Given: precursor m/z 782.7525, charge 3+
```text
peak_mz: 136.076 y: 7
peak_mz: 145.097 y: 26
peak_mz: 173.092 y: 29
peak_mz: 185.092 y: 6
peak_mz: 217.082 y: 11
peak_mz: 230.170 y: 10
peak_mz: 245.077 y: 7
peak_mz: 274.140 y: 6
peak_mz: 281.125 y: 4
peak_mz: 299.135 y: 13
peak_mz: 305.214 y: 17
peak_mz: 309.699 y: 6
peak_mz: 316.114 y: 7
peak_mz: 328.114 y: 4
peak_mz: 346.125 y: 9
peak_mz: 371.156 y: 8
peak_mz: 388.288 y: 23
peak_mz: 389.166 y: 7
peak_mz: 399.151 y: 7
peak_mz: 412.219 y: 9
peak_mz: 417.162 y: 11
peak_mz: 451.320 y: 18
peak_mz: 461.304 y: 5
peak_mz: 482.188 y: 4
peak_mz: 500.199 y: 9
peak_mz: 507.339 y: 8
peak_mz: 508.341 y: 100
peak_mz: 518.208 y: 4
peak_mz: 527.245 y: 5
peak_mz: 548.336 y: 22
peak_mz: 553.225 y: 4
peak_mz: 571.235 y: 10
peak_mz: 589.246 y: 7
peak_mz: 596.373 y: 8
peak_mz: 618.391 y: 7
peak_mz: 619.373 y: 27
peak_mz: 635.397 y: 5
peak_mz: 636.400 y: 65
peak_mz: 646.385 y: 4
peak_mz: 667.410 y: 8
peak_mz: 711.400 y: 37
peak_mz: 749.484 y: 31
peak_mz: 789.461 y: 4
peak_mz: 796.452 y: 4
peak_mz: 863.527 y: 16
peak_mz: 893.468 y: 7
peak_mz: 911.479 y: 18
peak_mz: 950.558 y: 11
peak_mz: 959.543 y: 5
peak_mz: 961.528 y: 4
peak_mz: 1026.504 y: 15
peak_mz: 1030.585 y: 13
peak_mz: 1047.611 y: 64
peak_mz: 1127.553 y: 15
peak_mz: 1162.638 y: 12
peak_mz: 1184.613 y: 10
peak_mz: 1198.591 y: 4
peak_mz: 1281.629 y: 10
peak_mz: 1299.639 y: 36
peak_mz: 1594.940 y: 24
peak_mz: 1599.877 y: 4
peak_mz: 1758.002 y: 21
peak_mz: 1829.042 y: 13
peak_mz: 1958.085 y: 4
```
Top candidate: TATDEAYK(tmtpro)DPSNLQGK(tmtpro)
Posterior probability: 99%
Precursor mass error: -0.1 ppm | Explained intensity: 84% | Bond coverage: 14 of 15 | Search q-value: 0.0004 | Neutral mass: 2345.236 Da
Marked peaks: 451.320 -> y1 | 508.341 -> y2 | 636.400 -> y3 | 749.484 -> y4 | 863.527 -> y5 | 950.558 -> y6 | 1047.611 -> y7 | 1162.638 -> y8 | 1594.940 -> y9 | 1758.002 -> y10 | 1829.042 -> y11 | 1958.085 -> y12 | 173.092 -> b2 | 274.140 -> b3 | 389.166 -> b4 | 518.208 -> b5 | 589.246 -> b6 | 1184.613 -> b8 | 1299.639 -> b9 | 618.391 -> y3-18 | 619.373 -> y3-17 | 1030.585 -> y7-17 | 789.461 -> y9-17^2 | 371.156 -> b4-18 | 500.199 -> b5-18 | 571.235 -> b6-18 | 1281.629 -> b9-18 | 145.097 -> a2 | 185.092 -> internal PS | 217.082 -> internal TD | 245.077 -> internal DE | 281.125 -> internal PSN-18 | 299.135 -> internal PSN | 316.114 -> internal DEA | 328.114 -> internal TDE-18 | 346.125 -> internal TDE | 412.219 -> internal PSNL | 417.162 -> internal ATDE | 548.336 -> internal K(tmtpro)D | 596.373 -> internal YK(tmtpro) | 667.410 -> internal AYK(tmtpro) | 711.400 -> internal YK(tmtpro)D | 796.452 -> internal EAYK(tmtpro) | 136.076 -> immonium Y | 305.214 -> tag ion

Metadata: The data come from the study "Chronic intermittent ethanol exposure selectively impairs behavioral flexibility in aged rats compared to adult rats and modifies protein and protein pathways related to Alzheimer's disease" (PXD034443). Sample organism: Rattus norvegicus. Recorded for this sample: material: hippocampus; time: young adult (8 weeks old at start); tmt mix: ethanol gavage and water gavage rats; fraction: 16. Protease: trypsin. Recorded on Q Exactive HF.